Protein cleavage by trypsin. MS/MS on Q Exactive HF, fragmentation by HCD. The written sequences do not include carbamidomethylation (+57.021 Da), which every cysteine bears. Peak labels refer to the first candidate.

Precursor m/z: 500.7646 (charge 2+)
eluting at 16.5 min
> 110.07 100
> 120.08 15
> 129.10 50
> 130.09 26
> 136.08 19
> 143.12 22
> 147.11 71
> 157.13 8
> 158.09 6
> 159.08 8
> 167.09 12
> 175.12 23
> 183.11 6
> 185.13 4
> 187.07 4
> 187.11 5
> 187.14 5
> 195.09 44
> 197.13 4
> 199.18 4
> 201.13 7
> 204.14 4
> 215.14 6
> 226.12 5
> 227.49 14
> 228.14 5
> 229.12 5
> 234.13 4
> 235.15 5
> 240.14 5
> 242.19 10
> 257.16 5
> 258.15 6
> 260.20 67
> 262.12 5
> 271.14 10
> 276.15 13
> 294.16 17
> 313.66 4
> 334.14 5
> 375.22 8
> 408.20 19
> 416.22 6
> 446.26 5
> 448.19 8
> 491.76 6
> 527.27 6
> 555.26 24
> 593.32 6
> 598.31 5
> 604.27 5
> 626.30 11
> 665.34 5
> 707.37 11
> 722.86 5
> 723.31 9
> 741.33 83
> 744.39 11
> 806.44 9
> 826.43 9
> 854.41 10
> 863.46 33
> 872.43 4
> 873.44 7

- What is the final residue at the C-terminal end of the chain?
  K = lysine.

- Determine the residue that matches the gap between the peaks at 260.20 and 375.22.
  The gap comes to 115.02. The residue that fits is aspartate (D), residue mass 115.03.

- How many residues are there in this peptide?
  The peptide has 9 residues.

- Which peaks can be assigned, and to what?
  147.11: y1 +K | 260.20: y2 +L | 375.22: y3 +D | 446.26: y4 +A | 593.32: y5 +F | 707.37: y6 +N | 806.44: y7 +V | 863.46: y8 +G | 195.09: b2 +HG | 294.16: b3 +V | 408.20: b4 +N | 555.26: b5 +F | 626.30: b6 +A | 313.66: b6^2+ | 741.33: b7 +D | 854.41: b8 +L | 129.10: y1-H2O | 130.09: y1-NH3 | 242.19: y2-H2O | 276.15: b3-H2O | 723.31: b7-H2O | 167.09: a2 | 527.27: a5 | 598.31: a6 | 826.43: a8 | 491.76: precursor-H2O^2+ | 159.08: internal AD-CO | 187.07: internal AD | 271.14: internal GVN | 334.14: internal FAD | 448.19: internal NFAD | 110.07: imm H | 120.08: imm F

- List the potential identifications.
  HGVNFADLK - 0.99

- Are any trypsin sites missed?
  Zero missed sites.

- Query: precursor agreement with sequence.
  The error is +0.9 ppm, given a calculated m/z of 500.7642.